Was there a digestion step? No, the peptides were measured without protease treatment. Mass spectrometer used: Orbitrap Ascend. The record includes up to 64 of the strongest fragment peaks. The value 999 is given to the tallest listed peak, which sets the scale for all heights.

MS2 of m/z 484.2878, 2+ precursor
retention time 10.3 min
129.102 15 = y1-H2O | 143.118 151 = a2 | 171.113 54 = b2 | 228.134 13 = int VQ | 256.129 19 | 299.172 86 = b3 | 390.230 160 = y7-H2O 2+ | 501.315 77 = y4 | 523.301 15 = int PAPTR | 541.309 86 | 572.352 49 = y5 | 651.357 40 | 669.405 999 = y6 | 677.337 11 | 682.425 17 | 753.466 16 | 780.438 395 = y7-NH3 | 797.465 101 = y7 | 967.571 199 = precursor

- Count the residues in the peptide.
  9 residues in total.

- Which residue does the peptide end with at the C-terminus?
  Lysine, i.e. K.

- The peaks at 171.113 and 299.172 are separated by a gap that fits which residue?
  The gap comes to 128.059. The residue that fits is glutamine (Q), residue mass 128.059.

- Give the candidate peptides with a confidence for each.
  {"AVQPAPTRK": "99%"}